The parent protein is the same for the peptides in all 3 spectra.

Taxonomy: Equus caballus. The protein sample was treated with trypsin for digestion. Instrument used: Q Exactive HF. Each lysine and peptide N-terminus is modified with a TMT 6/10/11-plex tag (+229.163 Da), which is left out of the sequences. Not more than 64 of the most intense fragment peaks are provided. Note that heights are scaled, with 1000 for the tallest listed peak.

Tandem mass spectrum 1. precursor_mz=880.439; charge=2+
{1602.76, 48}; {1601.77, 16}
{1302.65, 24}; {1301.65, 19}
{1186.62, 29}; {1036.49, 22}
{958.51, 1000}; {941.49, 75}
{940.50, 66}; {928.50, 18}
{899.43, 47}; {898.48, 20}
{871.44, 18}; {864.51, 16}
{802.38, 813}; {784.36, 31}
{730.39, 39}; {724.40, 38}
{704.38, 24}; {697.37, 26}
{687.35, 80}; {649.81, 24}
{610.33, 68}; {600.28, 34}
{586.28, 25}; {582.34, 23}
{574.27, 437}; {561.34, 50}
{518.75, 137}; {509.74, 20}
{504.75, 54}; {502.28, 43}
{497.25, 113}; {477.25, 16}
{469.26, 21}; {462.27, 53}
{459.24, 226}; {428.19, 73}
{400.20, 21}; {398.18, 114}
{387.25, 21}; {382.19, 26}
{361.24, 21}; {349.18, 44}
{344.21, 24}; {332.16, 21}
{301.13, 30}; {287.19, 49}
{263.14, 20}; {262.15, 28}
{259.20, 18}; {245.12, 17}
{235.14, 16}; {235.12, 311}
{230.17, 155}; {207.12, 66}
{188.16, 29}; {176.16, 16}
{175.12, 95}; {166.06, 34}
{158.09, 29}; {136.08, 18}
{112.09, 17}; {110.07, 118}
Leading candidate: GGDDLDPHYVLSSR (prob. 0.99)
Peak annotations: y(8) 958.51, b(6) 802.38, b(4) 574.27, internal PH 235.12, b(3) 459.24, whole tag 230.17, b(8)^2 518.75, Imm-H 110.07, internal PHY 398.18, internal PHYV 497.25, y(1) 175.12, b(5) 687.35, y(8)-NH3 941.49, internal PHYVL 610.33, internal PH-CO 207.12, y(8)-H2O 940.50, y(4) 462.27, y(5) 561.34, b(1) 287.19, b(7) 899.43, y(3) 349.18, y(6) 724.40, b(9)^2 600.28, b(6)-H2O 784.36, internal HY 301.13, y(1)-NH3 158.09, y(10) 1186.62, y(2) 262.15, internal PHYVLS 697.37, b(2) 344.21, b(10)^2 649.81, y(11) isotope 1302.65, b(8) 1036.49, y(3)-NH3 332.16, internal HYV 400.20, b(8)-H2O^2 509.74, internal YV 263.14, y(11) 1301.65, Imm-Y 136.08, precursor-H2O^2 871.44, a(1) 259.20, Imm-R-NH3 112.09, y(2)-NH3 245.12, internal YV-CO 235.14

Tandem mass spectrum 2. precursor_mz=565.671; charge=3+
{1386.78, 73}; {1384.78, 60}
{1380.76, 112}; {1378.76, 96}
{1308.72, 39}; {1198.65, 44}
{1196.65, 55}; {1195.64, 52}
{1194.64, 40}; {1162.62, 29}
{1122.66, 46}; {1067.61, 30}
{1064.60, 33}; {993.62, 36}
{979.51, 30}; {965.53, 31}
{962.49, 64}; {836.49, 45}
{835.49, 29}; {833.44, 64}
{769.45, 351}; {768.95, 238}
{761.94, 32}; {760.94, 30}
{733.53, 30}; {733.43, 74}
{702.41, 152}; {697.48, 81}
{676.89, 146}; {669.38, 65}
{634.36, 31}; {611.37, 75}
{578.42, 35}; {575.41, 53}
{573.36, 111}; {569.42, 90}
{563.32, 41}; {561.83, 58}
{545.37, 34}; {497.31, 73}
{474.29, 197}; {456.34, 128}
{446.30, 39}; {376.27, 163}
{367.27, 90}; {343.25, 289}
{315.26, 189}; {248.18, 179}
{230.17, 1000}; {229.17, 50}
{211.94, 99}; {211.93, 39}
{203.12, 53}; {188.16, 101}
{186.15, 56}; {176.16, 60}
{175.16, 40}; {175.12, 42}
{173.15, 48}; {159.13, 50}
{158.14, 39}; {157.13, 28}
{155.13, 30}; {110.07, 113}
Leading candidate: LMVEMEKK (prob. 0.99)
Peak annotations: whole tag 230.17, b(1) 343.25, b(2) 474.29, a(1) 315.26, y(1) 376.27, b(4) 702.41, y(7)^2 676.89, b(3) 573.36, y(2)^2 367.27, y(6)^2 611.37, y(4)^2 497.31, b(5) 833.44, b(6) 962.49, y(5)^2 561.83, y(5) 1122.66, a(2) 446.30, y(4) 993.62, a(3) 545.37, y(2) 733.53

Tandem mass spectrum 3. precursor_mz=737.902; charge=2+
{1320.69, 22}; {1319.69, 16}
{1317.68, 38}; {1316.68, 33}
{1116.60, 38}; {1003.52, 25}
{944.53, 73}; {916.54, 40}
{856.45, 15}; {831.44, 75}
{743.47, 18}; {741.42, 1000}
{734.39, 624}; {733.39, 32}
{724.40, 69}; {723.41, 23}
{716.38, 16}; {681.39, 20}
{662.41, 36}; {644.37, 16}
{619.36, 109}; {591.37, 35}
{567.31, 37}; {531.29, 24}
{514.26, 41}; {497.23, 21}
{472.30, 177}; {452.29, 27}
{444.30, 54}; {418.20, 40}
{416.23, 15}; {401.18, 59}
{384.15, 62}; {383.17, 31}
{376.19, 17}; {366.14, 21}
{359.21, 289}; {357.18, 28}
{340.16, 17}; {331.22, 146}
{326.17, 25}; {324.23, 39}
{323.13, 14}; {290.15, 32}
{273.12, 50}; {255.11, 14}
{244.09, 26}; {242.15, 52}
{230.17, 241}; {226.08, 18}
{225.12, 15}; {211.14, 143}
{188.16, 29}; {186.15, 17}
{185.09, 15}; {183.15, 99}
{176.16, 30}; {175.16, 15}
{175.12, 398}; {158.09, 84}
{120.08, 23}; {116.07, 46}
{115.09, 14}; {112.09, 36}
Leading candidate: ELFDPIIQDR (prob. 0.99)
Peak annotations: y(6) 741.42, b(4) 734.39, y(1) 175.12, b(1) 359.21, whole tag 230.17, b(2) 472.30, a(1) 331.22, internal PI 211.14, b(3) 619.36, internal PI-CO 183.15, y(1)-NH3 158.09, b(5) 831.44, b(6) 944.53, y(6)-NH3 724.40, y(3)-NH3 401.18, a(2) 444.30, internal IQ 242.15, y(2)-NH3 273.12, y(4)-NH3 514.26, y(3) 418.20, a(6) 916.54, internal PII 324.23, y(9) 1116.60, internal PIIQD 567.31, Imm-R-NH3 112.09, a(3) 591.37, y(2) 290.15, internal IQD 357.18, internal PIIQ 452.29, internal QD 244.09, y(8) 1003.52, internal DPI 326.17, y(4) 531.29, y(6)-H2O 723.41, Imm-F 120.08, internal LFD 376.19, b(4)-H2O 716.38, y(5) 644.37, y(7) 856.45

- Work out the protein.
  Creatine kinase M-type (CKM, F7BR99).

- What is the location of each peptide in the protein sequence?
  ELFDPIIQDR (87-96), GGDDLDPHYVLSSR (117-130), LMVEMEKK (359-366).

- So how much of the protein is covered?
  Covered residues: 32/381 (8%).